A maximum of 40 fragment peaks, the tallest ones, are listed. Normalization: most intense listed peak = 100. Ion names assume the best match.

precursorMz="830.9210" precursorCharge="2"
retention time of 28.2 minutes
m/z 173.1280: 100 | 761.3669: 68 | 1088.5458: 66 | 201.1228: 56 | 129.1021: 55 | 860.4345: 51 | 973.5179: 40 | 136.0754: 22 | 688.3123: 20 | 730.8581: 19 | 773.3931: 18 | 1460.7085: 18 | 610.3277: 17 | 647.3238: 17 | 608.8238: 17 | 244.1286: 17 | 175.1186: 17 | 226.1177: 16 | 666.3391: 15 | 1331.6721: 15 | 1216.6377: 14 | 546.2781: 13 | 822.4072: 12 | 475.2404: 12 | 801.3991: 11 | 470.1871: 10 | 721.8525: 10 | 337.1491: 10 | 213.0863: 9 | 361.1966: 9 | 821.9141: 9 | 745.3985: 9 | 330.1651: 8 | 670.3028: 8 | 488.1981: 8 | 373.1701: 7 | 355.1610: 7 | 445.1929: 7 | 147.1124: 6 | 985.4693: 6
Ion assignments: [(175.1186, "y1 +R"), (361.1966, "y2 +W"), (475.2404, "y3 +N"), (546.2781, "y4 +A"), (647.3238, "y5 +T"), (761.3669, "y6 +N"), (860.4345, "y7 +V"), (973.5179, "y8 +L"), (1088.5458, "y9 +D"), (1216.6377, "y10 +K"), (608.8238, "y10++"), (1331.6721, "y11 +D"), (666.3391, "y11++"), (1460.7085, "y12 +E"), (730.8581, "y12++"), (201.1228, "b2 +TV"), (330.1651, "b3 +E"), (445.1929, "b4 +D"), (688.3123, "b6 +KD"), (801.3991, "b7 +L"), (721.8525, "y12-H2O++"), (670.3028, "b6-H2O"), (173.1280, "a2"), (821.9141, "p-H2O++"), (822.4072, "p-NH3++"), (244.1286, "internal DK"), (355.1610, "internal EDK-H2O"), (373.1701, "internal EDK"), (488.1981, "internal EDKD")]
Top hit: TVEDKDLVNTANWR (prob. 99%)
PTMs: none
Chemical formula: C71H113N21O25
Calculated mass: 1659.8216 Da
Precursor mass error: +3.5 ppm
Explained intensity: 79%
Cleavages seen: 12 of 13
Source protein: Desmocollin-2 (DSC2, Q02487)
Organism: Homo sapiens
Precursor neutral mass: 1659.827 Da
Stretches of unproven order: T1-V2

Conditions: The sample is from Homo sapiens. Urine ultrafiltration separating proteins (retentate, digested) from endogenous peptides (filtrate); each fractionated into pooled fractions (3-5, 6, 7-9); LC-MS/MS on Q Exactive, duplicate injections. The sample: material: urine; clinical group: healthy; extract: protein fraction (ultrafiltration retentate, digested); fraction: fraction 6; method: LC-MS/MS, Q Exactive. These are HCD spectra.